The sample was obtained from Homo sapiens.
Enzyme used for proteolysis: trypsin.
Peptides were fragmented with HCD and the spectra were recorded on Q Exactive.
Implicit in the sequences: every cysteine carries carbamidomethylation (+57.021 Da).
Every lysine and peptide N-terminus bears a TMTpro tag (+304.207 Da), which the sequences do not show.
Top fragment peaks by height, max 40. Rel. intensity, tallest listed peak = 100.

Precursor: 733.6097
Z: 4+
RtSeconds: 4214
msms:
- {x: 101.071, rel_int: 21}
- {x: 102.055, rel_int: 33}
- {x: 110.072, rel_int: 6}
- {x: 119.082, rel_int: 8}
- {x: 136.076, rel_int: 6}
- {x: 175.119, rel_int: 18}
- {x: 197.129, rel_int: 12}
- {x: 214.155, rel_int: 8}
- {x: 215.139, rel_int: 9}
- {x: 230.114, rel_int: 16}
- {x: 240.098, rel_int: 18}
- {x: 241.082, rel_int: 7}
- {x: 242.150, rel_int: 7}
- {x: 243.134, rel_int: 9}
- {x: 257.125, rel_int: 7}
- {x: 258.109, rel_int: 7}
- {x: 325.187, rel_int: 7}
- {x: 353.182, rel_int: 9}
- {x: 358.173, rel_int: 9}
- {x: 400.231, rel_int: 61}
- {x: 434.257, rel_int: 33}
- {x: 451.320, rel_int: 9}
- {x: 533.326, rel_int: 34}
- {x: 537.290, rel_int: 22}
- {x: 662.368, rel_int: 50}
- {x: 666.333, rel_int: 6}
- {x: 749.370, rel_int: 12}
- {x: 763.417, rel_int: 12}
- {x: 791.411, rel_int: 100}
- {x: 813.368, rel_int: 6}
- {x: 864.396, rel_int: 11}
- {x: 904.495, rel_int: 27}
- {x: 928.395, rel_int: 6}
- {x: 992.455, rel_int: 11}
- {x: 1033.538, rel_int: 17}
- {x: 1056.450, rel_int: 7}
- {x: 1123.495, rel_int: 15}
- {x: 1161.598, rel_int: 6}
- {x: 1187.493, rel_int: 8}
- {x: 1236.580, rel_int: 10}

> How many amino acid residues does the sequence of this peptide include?
21 residues in total.

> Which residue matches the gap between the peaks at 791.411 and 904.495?
The interval measures 113.084 and matches leucine or isoleucine (L/I), residue mass 113.084.

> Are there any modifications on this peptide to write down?
Yes, report oxidation on M16.

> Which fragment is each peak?
y1+ 175.119
y3+ 400.231
y4+ 537.290
y5+ 666.333
y6+ 813.368
y7+ 928.395
y8+ 1056.450
y9+ 1187.493
b1+ 434.257
b2+ 533.326
b3+ 662.368
b4+ 791.411
b5+ 904.495
b6+ 1033.538
b7+ 1161.598
y6-CH4SO+ 749.370
y7-CH4SO+ 864.396
y8-CH4SO+ 992.455
y9-CH4SO+ 1123.495
y10-CH4SO+ 1236.580
a4+ 763.417
internal LT-H2O 197.129
internal QL-CO 214.155
internal LT 215.139
internal TQ 230.114
internal EQ-H2O 240.098
internal QL 242.150
internal EL 243.134
internal QQ 257.125
internal EQ 258.109
internal TQQ 358.173
immonium Q 101.071
immonium E 102.055
immonium H 110.072

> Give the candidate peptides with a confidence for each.
EVEELEQLTQQLMQDM[Oxidation]EHPQR
Chance of being right: 0.99
Other candidates: none

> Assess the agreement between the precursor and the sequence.
A theoretical m/z of 733.6091 puts the error at +0.8 ppm.

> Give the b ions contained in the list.
b1, b2, b3, b4, b5, b6 and b7.

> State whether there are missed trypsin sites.
No site was missed.